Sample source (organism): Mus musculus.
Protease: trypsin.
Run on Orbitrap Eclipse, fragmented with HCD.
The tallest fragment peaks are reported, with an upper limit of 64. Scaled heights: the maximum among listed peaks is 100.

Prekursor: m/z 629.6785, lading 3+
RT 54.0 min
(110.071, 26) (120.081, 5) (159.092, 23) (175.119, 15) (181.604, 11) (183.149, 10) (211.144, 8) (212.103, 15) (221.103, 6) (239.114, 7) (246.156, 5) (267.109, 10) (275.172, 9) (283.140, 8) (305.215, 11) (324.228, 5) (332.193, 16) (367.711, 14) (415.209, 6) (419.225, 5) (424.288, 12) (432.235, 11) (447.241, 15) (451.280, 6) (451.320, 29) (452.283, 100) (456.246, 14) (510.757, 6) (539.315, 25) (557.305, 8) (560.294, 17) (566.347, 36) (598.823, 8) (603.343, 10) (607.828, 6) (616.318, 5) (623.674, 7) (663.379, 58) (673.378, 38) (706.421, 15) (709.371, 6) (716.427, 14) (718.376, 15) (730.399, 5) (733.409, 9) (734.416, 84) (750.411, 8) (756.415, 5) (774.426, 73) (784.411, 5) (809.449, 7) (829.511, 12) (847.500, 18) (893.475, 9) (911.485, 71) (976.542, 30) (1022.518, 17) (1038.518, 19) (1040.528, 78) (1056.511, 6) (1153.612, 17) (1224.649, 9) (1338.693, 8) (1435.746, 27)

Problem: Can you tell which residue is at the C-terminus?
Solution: Arginine, R.

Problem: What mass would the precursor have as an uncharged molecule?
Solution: The calculation (m/z − 1.00728) × 3 returns 1886.014 Da.

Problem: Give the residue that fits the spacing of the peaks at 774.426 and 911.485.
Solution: Measured gap 137.059 versus residue mass 137.059: a match to histidine (H).

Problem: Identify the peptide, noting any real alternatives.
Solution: {"(tmtpro)-FPNAIEHTLQWAR": "99%"}

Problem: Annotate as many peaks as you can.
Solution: 110.071 -> imm(H), 120.081 -> imm(F), 159.092 -> imm(W), 175.119 -> y1, 212.103 -> PN internal, 221.103 -> HT-18 internal, 239.114 -> HT internal, 246.156 -> y2, 267.109 -> EH internal, 283.140 -> PNA internal, 305.215 -> cleaved tag, 415.209 -> y3-17, 424.288 -> a1, 432.235 -> y3, 447.241 -> y7-18^2, 452.283 -> b1, 456.246 -> y7^2, 557.305 -> b7^2, 560.294 -> y4, 598.823 -> b8-18^2, 607.828 -> b8^2, 623.674 -> parent-18^3, 663.379 -> b3, 673.378 -> y5, 706.421 -> a4, 709.371 -> y12-18^2, 718.376 -> y12^2, 734.416 -> b4, 756.415 -> y6-18, 774.426 -> y6, 847.500 -> b5, 893.475 -> y7-18, 911.485 -> y7, 976.542 -> b6, 1022.518 -> y8-18, 1040.528 -> y8, 1153.612 -> y9, 1224.649 -> y10, 1338.693 -> y11, 1435.746 -> y12

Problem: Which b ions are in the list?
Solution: b1, b3, b4, b5, b6, b7 and b8.

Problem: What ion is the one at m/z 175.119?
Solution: The signal at m/z 175.119 is annotated y1: the last residue (R), charge 1+.